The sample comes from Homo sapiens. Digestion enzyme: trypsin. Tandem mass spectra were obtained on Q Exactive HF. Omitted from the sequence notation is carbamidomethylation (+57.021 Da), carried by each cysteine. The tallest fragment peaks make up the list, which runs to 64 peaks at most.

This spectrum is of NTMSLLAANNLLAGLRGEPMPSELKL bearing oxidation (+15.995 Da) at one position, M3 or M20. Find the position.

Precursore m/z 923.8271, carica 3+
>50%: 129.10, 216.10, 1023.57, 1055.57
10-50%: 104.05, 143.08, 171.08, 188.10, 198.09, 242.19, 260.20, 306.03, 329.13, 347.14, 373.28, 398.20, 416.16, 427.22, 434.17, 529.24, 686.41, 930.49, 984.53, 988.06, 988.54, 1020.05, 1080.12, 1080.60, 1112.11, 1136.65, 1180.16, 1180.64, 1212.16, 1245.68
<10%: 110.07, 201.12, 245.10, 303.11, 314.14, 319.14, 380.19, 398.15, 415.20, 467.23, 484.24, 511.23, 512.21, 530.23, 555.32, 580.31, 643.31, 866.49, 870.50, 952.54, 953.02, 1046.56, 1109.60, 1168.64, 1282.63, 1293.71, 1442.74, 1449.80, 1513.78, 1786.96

There is a fit between y19^2+ at 1020.05, y20^2+ at 1055.57 and y21^2+ at 1112.11 and M20, and none between y19^2+ at 1020.05, y20^2+ at 1055.57 and y21^2+ at 1112.11 and M3. The site is M20: NTMSLLAANNLLAGLRGEPM[Oxidation]PSELKL.

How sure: high, 99%
Assignments: 260.20: y2; 373.28: y3; 686.41: y6; 930.49: y8; 1442.74: y13; 1513.78: y14; 870.50: y16^2+; 984.53: y18^2+; 1020.05: y19^2+; 1055.57: y20^2+; 1112.11: y21^2+; 1168.64: y22^2+; 1212.16: y23^2+; 216.10: b2; 347.14: b3; 434.17: b4; 242.19: y2-18; 866.49: y8-64; 1449.80: y14-64; 952.54: y18-64^2+; 1023.57: y20-64^2+; 1046.56: y20-18^2+; 1080.12: y21-64^2+; 1136.65: y22-64^2+; 198.09: b2-18; 329.13: b3-18; 416.16: b4-18; 529.24: b5-18; 530.23: b5-17; 643.31: b6-17; 188.10: a2; 319.14: a3; 143.08: internal-AA; 201.12: internal-SL; 245.10: internal-PM[Oxidation]; 314.14: internal-PSE; 427.22: internal-PSEL; 555.32: internal-PSELK; 104.05: immonium M